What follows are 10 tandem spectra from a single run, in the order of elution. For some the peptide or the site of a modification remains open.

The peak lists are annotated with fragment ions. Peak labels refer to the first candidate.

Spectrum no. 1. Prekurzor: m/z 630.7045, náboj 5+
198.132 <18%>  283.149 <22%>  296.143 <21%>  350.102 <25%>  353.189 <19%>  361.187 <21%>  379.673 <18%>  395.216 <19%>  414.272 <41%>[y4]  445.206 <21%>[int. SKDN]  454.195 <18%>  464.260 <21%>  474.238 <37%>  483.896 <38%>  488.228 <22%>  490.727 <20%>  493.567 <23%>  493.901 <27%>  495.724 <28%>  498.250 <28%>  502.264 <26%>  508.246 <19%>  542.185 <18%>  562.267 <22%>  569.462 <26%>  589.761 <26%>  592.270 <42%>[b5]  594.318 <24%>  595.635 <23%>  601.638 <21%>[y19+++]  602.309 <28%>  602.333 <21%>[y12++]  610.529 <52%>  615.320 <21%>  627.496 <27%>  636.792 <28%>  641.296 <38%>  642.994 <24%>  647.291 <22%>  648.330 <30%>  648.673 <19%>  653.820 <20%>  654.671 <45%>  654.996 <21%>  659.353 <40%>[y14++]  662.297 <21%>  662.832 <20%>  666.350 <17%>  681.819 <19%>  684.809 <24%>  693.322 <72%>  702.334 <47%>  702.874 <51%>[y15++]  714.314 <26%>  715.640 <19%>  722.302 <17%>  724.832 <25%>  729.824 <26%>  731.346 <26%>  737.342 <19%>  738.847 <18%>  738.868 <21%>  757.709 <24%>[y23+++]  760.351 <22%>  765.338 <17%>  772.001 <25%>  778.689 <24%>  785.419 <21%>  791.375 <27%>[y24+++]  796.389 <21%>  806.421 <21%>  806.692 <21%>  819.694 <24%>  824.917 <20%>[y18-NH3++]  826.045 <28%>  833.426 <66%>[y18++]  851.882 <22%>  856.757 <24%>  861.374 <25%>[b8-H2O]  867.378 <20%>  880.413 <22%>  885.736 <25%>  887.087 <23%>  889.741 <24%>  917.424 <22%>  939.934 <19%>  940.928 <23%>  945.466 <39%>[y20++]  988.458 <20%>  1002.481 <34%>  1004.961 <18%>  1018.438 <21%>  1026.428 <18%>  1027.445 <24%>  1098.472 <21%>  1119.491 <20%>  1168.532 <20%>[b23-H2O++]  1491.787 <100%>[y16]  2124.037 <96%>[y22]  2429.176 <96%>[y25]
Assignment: FSKDNEGTFYASHSSSSGGGPRPSASHVAPK
Conf.: very likely
Next best: none close

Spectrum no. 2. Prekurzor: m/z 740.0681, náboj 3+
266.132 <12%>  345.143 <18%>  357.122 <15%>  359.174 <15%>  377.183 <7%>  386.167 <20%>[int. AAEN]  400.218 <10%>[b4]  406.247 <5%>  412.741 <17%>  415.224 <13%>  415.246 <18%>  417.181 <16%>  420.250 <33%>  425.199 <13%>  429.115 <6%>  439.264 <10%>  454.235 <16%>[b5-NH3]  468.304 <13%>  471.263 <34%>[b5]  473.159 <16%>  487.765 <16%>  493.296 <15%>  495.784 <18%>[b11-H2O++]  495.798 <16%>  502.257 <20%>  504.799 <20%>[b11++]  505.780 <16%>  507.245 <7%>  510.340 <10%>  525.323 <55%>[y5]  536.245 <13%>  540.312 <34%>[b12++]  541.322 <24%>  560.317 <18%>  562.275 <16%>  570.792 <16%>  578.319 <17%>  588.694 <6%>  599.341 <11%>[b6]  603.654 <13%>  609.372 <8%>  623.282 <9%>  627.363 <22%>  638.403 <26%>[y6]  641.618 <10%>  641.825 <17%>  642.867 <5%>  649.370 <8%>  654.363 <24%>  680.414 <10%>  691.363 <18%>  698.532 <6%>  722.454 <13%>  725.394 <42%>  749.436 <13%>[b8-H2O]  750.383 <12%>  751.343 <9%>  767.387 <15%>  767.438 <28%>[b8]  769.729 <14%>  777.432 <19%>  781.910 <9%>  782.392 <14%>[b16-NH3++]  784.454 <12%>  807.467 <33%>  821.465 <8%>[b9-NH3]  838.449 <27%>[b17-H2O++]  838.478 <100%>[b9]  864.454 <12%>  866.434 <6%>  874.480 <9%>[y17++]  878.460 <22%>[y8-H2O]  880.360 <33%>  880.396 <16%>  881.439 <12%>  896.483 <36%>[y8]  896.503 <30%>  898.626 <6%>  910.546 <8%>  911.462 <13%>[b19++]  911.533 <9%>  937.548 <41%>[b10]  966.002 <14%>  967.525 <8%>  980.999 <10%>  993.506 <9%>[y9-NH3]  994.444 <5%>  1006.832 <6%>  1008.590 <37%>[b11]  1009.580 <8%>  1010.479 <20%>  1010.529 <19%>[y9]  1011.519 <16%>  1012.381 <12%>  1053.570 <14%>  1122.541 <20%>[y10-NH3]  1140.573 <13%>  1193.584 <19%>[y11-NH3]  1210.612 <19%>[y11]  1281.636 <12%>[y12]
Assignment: LASQAKPAAVAAENEEIGAHIK
Conf.: near certain
Next best: none close

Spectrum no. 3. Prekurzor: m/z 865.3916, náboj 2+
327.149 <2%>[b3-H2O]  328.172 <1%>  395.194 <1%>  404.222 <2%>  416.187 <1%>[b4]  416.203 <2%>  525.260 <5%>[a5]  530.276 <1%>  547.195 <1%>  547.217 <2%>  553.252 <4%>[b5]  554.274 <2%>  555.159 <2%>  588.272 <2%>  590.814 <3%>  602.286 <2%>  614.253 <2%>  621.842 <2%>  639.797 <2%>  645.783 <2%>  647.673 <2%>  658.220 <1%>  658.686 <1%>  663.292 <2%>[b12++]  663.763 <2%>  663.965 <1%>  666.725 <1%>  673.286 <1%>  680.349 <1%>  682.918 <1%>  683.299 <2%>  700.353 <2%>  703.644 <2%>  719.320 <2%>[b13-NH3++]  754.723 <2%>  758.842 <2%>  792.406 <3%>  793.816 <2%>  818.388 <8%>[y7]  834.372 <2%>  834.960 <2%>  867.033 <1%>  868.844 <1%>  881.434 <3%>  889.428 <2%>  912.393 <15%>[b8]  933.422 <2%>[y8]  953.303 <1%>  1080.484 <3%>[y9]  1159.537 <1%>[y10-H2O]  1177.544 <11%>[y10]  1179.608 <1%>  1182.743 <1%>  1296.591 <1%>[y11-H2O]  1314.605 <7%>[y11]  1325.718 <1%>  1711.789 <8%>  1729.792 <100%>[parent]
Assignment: GTWAHPFDPQSTEEK
Conf.: very likely
Next best: none close

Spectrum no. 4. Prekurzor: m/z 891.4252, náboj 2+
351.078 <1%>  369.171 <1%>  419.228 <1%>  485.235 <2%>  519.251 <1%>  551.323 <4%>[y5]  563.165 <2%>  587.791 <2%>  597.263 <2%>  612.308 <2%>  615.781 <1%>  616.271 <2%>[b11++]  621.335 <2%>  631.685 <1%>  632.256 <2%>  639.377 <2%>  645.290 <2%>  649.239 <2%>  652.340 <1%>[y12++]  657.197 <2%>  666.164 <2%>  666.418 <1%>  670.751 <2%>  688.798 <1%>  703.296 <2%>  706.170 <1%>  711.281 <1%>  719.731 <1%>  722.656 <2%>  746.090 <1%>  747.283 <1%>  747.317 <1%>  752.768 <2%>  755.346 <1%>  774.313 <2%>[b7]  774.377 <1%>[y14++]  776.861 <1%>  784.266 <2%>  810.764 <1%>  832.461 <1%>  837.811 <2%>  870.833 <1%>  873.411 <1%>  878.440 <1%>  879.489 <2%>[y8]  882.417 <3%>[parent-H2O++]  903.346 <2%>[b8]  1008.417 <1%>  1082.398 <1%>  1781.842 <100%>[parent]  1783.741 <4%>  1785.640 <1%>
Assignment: FSDEGTHESQIGFTVK
Conf.: very likely
Next best: none close

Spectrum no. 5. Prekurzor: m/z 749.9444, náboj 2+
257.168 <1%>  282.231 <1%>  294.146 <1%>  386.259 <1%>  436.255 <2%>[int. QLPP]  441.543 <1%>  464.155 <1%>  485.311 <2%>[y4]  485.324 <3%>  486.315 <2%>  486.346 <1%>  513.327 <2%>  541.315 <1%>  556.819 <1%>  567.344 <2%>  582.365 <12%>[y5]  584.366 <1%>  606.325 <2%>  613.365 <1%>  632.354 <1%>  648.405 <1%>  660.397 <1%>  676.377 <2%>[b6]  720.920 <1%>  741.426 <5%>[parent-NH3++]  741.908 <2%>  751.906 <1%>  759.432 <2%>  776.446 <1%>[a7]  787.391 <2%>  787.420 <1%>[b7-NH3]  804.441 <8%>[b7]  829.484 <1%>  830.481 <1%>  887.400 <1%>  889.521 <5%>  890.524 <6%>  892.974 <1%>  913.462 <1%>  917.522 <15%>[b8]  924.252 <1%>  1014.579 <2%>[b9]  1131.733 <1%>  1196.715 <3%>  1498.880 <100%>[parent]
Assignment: RIGSVYQLPPLQK
Conf.: very likely
Next best: none close

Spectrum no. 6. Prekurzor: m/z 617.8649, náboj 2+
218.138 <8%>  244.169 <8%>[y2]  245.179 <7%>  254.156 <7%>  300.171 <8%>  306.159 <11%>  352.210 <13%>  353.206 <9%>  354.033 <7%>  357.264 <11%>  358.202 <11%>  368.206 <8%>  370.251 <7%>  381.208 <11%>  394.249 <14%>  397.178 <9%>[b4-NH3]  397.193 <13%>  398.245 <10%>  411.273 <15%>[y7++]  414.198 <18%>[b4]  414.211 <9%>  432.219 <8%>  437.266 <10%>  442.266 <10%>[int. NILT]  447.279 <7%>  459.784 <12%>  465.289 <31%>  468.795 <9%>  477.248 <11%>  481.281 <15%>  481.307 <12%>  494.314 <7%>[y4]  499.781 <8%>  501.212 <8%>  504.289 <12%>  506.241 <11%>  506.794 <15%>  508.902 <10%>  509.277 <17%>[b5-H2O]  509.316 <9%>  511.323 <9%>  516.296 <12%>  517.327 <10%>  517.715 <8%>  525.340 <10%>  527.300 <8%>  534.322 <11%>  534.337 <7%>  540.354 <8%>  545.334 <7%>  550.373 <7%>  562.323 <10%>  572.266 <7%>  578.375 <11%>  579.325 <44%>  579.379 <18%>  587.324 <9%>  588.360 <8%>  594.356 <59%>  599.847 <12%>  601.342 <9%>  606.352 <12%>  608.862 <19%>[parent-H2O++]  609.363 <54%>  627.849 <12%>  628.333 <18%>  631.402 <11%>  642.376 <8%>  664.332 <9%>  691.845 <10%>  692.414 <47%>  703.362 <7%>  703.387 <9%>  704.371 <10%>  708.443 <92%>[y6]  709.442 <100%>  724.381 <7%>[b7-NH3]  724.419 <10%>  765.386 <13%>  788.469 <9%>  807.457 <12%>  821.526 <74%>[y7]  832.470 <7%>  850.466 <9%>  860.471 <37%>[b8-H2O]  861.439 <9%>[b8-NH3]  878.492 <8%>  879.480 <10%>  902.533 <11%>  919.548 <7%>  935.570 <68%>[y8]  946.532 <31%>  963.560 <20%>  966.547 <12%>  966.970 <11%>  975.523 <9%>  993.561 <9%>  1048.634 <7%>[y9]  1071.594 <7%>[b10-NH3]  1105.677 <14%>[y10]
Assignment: EGINILTHLPK
Conf.: near certain
Next best: none close

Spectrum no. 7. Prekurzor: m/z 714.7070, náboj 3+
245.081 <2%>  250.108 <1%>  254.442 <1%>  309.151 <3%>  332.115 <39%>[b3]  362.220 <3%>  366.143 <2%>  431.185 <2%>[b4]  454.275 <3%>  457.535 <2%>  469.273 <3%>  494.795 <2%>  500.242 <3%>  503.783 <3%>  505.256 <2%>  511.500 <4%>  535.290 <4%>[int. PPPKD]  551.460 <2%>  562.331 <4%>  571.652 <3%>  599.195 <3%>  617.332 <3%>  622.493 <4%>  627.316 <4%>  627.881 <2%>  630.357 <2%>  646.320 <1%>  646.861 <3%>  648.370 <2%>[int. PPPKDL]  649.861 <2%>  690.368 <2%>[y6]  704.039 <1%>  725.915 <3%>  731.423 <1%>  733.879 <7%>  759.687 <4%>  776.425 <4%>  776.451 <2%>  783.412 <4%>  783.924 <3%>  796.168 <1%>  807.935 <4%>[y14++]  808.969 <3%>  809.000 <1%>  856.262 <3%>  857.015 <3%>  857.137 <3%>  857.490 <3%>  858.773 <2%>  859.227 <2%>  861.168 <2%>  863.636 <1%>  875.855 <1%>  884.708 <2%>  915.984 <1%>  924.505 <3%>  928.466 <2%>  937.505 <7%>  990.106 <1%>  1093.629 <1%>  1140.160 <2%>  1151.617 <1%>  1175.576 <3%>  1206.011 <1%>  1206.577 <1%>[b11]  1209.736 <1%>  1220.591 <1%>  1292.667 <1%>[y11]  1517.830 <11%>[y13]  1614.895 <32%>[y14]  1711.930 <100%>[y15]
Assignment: SDEVPPPKDLQFVEVTDVK
Conf.: very likely
Next best: none close

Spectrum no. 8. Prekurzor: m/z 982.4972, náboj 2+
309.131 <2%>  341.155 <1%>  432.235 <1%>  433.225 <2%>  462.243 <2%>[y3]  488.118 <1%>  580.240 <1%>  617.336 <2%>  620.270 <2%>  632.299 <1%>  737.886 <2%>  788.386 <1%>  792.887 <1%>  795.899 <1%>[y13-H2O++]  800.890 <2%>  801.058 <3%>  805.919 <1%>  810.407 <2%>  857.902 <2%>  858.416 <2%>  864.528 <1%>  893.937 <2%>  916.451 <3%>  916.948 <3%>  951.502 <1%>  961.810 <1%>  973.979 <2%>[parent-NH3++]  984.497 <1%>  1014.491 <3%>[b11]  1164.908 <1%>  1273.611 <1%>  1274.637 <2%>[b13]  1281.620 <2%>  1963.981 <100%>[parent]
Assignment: AGGAVSGEEKQFLEVWEK
Conf.: toss-up
Next best: none close

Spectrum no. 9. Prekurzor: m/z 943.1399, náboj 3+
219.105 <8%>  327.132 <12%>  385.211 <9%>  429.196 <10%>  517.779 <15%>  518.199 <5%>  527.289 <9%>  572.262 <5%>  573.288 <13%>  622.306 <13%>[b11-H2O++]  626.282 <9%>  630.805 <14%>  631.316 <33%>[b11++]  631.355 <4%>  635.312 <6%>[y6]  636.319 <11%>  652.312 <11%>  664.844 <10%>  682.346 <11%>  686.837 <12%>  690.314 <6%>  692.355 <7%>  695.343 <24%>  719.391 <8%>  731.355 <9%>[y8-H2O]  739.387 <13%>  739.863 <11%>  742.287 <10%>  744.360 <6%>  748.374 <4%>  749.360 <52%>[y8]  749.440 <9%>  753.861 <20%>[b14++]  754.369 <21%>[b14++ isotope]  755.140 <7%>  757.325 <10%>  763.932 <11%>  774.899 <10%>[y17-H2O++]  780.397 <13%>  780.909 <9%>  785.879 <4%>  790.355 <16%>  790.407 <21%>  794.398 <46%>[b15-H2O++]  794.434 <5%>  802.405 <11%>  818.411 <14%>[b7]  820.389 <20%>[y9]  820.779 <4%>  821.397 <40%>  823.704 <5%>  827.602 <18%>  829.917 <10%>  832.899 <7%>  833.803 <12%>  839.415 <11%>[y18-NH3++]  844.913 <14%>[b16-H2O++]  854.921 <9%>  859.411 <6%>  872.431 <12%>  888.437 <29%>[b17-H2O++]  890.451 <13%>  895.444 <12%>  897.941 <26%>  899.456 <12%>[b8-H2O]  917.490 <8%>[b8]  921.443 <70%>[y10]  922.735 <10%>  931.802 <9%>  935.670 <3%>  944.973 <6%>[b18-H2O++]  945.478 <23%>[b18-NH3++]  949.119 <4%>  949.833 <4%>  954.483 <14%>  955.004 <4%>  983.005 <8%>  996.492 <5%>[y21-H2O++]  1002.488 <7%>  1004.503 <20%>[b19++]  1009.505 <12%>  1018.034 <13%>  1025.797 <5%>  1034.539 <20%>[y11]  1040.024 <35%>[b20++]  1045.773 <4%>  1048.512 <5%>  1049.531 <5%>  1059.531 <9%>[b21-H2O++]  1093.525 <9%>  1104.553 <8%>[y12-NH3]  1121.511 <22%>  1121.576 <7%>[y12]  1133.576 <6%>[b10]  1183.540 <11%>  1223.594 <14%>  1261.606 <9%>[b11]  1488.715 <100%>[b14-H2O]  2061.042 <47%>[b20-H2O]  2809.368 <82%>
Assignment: SRQDLFAVDTQTGSVTSLTAGGSAGSWK
Conf.: very likely
Next best: none close

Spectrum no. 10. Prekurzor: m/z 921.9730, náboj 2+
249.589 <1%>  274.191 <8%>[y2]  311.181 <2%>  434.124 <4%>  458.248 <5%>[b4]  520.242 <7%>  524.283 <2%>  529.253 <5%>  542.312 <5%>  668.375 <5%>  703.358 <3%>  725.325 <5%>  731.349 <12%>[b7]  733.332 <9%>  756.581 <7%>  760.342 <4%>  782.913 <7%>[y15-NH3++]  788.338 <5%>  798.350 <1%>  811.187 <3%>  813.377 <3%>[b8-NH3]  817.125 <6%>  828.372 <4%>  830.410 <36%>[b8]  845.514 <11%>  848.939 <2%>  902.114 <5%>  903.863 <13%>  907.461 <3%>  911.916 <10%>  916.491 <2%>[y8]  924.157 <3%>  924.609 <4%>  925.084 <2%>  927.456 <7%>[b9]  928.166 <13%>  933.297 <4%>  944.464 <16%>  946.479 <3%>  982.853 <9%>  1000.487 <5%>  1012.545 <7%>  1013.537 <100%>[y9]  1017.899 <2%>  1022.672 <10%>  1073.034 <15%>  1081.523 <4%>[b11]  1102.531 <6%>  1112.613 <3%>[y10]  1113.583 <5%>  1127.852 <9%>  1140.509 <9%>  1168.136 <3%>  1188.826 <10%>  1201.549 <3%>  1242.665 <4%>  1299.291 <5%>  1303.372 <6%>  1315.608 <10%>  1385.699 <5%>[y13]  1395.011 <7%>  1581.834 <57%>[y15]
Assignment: FNPVSGEVPPGYPLDVR
Conf.: very likely
Next best: none close

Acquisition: Enzyme used for proteolysis: trypsin.